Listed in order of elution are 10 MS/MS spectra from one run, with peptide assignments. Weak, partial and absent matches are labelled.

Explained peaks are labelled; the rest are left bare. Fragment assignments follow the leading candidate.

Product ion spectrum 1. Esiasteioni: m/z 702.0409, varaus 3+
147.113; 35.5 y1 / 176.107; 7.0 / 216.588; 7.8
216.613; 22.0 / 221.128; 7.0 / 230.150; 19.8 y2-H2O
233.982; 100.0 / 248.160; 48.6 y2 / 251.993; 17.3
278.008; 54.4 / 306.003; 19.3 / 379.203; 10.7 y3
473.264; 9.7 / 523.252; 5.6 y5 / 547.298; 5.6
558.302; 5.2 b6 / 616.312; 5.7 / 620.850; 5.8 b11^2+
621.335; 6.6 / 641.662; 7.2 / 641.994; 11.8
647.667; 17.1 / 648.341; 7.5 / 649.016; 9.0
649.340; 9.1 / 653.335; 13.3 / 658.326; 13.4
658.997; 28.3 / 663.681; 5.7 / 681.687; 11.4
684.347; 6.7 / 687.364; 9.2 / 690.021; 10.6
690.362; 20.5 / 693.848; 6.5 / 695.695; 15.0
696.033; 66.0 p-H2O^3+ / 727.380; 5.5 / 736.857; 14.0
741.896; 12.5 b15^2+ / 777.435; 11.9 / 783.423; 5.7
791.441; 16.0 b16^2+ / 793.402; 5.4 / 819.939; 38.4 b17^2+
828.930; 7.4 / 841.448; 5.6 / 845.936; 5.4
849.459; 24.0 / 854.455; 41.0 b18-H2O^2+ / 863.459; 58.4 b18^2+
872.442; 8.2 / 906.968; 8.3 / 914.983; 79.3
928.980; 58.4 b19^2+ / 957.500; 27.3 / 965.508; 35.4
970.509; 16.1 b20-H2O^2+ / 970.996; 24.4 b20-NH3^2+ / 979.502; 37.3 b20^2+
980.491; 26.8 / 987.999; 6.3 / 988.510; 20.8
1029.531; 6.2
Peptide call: AASTARHLYLRGGAGVGSMTK
Confidence in the match: 0.90
PTMs: none
Error: +0.1 ppm
Protein: Small ribosomal subunit protein eS19 (Rps19, Q9CZX8)
Location: 57-77

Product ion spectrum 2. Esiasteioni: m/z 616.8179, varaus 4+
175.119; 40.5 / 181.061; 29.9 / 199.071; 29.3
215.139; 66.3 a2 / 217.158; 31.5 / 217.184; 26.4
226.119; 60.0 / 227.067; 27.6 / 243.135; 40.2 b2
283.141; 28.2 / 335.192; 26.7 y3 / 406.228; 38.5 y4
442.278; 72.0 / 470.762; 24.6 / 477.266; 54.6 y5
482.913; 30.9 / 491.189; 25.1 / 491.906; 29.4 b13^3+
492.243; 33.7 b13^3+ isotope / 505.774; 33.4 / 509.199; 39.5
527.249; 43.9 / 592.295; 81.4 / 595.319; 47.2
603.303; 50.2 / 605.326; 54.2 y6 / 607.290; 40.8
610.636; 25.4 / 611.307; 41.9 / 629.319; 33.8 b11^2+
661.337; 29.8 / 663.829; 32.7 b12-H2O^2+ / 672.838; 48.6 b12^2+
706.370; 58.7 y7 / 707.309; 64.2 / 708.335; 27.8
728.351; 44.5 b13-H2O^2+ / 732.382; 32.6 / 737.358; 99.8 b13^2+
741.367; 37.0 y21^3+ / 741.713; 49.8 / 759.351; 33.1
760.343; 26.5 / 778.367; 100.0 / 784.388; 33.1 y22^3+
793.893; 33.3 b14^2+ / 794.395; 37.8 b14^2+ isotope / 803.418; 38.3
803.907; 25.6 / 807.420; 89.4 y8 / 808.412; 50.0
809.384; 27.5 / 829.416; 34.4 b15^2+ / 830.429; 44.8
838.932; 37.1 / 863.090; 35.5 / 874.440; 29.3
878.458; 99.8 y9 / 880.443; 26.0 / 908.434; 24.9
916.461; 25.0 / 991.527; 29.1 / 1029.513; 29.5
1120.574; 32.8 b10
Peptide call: LEEEHRAALAHSEIATTQAASTK
Confidence in the match: 0.99
PTMs: none
Error: +2.9 ppm
Protein: Plectin (Plec, Q9QXS1)
Location: 2746-2768

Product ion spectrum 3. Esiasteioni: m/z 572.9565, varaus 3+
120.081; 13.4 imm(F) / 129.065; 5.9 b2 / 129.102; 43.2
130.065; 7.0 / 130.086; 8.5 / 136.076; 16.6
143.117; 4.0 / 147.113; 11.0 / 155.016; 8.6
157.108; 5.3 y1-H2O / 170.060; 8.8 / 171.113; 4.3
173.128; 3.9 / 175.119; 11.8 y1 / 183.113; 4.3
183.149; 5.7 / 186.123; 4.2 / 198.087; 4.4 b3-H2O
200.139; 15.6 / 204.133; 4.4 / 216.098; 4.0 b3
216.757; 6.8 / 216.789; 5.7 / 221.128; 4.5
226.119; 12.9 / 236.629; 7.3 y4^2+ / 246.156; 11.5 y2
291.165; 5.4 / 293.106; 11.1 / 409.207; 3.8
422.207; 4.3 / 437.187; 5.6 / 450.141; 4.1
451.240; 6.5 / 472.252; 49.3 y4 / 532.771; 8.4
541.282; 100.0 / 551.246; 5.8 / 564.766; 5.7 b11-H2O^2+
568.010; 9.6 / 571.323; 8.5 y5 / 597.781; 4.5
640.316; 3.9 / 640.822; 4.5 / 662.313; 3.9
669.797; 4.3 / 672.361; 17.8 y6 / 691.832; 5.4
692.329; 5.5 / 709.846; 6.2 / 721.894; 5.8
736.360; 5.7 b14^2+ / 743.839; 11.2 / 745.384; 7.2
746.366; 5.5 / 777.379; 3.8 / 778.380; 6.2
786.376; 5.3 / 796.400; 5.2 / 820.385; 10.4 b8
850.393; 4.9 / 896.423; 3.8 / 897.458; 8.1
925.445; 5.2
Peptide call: GASAFKEEPQTVPEAR
Confidence in the match: 0.99
PTMs: none
Error: -0.1 ppm
Protein: Transcription factor JunB (Junb, P09450)
Location: 232-247

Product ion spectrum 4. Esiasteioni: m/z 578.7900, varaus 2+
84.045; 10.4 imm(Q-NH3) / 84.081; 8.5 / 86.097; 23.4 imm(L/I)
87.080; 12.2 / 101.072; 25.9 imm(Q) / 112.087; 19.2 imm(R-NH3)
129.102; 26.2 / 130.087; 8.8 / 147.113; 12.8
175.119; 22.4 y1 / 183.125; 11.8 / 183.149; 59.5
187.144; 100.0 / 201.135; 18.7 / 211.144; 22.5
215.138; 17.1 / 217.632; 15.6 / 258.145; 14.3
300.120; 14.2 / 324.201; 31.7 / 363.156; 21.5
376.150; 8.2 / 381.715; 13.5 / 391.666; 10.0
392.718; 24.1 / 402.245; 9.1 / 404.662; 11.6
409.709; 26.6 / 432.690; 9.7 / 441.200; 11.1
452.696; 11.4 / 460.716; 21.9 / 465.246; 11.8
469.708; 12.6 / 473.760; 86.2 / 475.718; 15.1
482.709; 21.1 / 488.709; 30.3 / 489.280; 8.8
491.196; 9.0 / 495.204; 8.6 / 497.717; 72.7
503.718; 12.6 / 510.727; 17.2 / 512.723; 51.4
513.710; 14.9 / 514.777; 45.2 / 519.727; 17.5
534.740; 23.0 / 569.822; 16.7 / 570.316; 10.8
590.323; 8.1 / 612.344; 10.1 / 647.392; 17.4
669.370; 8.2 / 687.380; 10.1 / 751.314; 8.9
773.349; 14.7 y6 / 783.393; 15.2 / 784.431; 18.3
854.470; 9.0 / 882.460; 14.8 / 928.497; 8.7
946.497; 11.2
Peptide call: AAQLTYNYGR
Confidence in the match: 0.60

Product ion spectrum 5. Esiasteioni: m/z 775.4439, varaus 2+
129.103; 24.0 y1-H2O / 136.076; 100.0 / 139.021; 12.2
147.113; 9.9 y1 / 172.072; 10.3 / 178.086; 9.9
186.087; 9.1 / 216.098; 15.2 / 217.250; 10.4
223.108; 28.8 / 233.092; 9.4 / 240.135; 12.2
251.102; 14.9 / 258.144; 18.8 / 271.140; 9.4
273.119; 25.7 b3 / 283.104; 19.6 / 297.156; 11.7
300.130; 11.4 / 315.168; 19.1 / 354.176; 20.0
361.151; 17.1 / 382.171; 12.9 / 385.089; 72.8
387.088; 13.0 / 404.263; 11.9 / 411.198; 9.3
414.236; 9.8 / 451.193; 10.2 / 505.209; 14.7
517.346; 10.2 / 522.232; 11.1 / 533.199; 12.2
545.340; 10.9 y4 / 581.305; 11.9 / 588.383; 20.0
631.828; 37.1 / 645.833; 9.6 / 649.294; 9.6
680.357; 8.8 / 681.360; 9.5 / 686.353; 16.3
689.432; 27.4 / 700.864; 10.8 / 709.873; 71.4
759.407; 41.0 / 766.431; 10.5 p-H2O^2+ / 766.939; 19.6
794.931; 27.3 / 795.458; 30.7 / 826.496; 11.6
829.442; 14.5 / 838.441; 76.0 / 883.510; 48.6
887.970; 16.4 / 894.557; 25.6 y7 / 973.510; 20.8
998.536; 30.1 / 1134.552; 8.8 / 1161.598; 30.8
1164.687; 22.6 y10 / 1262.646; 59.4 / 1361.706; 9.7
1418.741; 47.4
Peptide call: TGNLGNVVHIERLK
Confidence in the match: 0.90
PTMs: none
Error: -0.2 ppm
Protein: Ribosomal protein eL22-like 1 (Rpl22l1, Q9D7S7)
Location: 48-61

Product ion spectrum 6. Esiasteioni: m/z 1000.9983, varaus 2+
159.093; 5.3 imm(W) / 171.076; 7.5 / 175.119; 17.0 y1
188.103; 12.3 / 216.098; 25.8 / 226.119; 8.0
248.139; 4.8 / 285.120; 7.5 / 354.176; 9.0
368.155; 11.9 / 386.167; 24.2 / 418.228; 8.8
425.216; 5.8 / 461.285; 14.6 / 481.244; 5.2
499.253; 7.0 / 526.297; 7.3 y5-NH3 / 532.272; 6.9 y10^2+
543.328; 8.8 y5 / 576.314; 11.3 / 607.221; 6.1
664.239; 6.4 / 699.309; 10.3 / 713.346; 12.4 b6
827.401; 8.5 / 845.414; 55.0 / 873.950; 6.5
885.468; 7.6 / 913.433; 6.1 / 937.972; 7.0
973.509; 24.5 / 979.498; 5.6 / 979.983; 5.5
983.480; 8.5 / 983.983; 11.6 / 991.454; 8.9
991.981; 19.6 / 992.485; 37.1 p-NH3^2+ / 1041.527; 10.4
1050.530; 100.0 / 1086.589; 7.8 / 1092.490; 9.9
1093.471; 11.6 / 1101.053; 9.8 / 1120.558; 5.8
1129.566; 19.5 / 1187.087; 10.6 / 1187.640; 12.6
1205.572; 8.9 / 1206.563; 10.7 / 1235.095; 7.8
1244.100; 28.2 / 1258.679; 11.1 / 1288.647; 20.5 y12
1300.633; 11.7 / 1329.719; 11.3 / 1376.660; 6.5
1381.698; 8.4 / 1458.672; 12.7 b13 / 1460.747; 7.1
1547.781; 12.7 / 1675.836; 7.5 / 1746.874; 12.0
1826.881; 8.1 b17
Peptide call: WQQGGRPQGFQGMPSALR
Confidence in the match: 0.60

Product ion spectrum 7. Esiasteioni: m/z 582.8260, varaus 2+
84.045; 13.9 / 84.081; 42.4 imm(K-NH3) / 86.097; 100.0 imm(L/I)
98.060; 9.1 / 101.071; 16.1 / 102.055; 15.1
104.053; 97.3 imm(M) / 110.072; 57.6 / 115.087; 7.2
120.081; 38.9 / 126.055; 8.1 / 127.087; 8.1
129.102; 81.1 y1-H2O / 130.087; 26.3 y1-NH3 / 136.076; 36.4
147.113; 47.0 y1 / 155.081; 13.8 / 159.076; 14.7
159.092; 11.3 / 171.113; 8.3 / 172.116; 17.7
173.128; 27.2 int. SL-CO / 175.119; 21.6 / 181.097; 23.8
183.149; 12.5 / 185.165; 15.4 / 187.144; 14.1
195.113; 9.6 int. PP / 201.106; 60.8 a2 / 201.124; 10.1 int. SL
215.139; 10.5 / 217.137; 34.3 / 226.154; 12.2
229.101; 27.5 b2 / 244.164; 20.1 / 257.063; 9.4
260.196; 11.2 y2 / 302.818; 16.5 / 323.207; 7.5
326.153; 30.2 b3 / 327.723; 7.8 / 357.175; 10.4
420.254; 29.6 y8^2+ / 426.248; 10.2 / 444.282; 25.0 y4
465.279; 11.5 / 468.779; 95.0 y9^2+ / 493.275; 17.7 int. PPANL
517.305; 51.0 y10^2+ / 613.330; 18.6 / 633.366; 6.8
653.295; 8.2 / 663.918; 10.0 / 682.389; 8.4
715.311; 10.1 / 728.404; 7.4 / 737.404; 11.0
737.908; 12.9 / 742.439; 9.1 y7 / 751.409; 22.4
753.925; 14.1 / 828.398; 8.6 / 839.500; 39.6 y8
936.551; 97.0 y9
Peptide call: MPPPANLPSLK
Confidence in the match: 0.99
PTMs: none
Error: +0.2 ppm

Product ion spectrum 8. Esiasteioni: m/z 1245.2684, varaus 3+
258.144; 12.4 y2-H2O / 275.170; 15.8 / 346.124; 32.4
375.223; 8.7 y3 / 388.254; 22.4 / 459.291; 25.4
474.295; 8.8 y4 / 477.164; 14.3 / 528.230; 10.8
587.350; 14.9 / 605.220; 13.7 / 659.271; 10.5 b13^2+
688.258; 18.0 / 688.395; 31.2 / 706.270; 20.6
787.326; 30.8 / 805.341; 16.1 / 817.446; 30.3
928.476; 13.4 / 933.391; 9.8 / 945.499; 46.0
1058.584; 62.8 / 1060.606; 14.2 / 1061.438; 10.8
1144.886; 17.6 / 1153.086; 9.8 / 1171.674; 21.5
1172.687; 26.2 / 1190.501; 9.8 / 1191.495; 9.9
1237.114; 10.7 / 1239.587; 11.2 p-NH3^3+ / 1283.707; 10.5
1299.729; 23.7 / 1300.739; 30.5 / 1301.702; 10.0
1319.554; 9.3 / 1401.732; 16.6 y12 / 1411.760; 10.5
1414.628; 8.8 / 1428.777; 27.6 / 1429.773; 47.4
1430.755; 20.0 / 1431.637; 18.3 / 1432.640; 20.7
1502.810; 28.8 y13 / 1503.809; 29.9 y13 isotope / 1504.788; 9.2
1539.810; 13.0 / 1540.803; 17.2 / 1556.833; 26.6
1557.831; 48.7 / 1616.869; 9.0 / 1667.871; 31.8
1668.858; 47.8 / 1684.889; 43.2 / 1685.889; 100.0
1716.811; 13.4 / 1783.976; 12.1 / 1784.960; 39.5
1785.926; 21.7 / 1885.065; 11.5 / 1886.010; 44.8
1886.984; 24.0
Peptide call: SAGSPSSDQDEKQLGQDESTAITSEQNDILKVVEK
Confidence in the match: 0.60
Probably mixed in: SEEMQTVQQEQILQETQALQK (2+, m/z 1245.11): y2 275.170, b3 346.124, y3 388.254, y4 459.291, b4 477.164, y5 587.350, b5 605.220, y6 688.395, b6 706.270, b7 805.341, b8 933.391, y8 945.499, y9 1058.584, b10 1190.501, y11 1299.729, b12 1431.637, y13 1556.833, y14 1684.889

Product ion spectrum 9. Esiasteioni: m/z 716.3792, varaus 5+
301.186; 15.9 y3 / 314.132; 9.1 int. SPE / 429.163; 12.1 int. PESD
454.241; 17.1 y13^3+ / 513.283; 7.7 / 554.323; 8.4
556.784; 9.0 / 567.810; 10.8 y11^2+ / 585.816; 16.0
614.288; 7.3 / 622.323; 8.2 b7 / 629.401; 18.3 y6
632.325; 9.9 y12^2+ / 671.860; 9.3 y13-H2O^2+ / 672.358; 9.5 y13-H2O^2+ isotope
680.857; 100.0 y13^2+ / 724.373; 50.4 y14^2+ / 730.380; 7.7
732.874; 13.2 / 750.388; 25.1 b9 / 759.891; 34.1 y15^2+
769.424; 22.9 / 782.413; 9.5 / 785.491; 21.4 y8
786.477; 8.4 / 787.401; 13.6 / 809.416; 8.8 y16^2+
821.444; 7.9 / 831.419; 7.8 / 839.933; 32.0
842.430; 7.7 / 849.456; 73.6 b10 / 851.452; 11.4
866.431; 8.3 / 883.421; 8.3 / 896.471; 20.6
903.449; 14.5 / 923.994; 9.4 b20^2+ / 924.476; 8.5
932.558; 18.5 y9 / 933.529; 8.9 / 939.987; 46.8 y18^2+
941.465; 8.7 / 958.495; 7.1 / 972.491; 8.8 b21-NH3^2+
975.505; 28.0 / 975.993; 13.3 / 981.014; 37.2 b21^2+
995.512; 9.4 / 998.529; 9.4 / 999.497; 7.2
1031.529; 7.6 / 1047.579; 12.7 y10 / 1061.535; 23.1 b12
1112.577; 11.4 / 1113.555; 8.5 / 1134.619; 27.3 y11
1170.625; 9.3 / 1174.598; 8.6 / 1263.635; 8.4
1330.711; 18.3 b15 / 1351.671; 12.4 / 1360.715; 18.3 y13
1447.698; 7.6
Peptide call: GSGLGLHGAVPDIGVKGPSFNVASPESDFGVSLKGPK
Confidence in the match: 0.99
PTMs: none
Error: +0.6 ppm
Protein: AHNAK nucleoprotein (Ahnak, E9Q616)
Location: 5302-5338

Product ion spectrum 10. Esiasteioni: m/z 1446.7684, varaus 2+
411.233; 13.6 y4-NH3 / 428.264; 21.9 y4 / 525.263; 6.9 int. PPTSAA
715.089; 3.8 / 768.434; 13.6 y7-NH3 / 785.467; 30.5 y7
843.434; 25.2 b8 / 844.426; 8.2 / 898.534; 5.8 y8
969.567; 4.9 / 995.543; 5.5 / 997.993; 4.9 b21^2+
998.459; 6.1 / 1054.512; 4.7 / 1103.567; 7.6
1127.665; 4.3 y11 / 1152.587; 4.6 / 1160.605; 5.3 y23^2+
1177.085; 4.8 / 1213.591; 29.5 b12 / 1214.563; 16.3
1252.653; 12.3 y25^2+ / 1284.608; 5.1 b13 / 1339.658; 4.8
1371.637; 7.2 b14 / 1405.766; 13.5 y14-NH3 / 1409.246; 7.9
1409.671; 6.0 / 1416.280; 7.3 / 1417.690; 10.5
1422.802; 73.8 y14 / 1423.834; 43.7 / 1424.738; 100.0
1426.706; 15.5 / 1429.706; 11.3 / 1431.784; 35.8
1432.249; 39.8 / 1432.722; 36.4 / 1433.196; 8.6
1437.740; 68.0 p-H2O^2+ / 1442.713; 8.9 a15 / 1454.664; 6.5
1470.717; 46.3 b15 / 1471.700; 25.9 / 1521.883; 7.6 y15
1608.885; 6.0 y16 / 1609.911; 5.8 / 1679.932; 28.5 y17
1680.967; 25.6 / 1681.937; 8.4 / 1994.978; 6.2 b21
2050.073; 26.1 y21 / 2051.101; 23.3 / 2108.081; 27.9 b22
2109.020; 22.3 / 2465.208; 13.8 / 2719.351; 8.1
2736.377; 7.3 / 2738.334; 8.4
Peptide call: TLSSPSNRPSGEASVPPTSAALPFLPVGR
Confidence in the match: 0.90
PTMs: none
Error: +2.8 ppm
Protein: Ataxin-2-like protein (Atxn2l, Q7TQH0)
Location: 419-447

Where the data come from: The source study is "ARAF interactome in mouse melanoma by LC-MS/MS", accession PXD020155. The sample was obtained from Mus musculus. Sample conditions: strain: NRAS-mutated mouse melanoma cells; material: cultured melanoma cells; medium: HAM F-12 with 10% fetal bovine serum; extract: anti-ARAF immunoprecipitation, on-bead tryptic digest. Enzyme used for proteolysis: trypsin. Measured on Q Exactive HF-X (HCD).